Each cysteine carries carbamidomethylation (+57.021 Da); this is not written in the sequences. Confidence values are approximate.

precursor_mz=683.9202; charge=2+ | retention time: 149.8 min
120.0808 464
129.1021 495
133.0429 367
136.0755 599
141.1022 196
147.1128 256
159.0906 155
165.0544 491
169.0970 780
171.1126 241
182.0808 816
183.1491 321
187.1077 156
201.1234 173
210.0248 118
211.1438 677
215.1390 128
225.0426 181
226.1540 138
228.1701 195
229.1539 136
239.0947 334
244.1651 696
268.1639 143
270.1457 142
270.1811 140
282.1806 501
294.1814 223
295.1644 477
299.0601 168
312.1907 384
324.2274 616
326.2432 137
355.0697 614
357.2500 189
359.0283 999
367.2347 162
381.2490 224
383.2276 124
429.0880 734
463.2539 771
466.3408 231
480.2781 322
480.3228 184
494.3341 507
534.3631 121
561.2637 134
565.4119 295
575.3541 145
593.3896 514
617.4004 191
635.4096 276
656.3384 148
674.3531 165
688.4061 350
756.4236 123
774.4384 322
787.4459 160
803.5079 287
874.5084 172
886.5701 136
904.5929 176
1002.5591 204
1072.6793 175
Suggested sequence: LGVPLLPLTPAIY
Confidence: high, 99%
Modifications: none
Explained intensity: 35%
From protein: Malonate--CoA ligase ACSF3, mitochondrial (ACSF3, Q4G176)
Measured neutral mass: 1365.826 Da
Fragment matches: y1 (182.0808) | y2 (295.1644) | y4 (463.2539) | y7 (774.4384) | b2 (171.1126) | b3 (270.1811) | b4 (367.2347) | b5 (480.3228) | b9 (904.5929) | b11 (1072.6793) | y7-H2O (756.4236) | b9-H2O (886.5701) | internal TPA (270.1457) | internal PAI (282.1806) | internal PLT-H2O (294.1814) | internal PLT (312.1907) | internal PLL (324.2274) | internal LTPA (383.2276) | internal PLTPA (480.2781) | internal PLLPL (534.3631) | internal PLLPLT (635.4096) | Imm-Y (136.0755)

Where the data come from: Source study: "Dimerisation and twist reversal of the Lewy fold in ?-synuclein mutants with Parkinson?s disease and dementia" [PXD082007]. Sample: Homo sapiens. Conditions of this sample: material: brain; extract: sarkosyl-insoluble fraction; method: label-free LC-MS/MS, Q Exactive Plus. The enzyme used for digestion was trypsin. MS2 fragmentation method: HCD.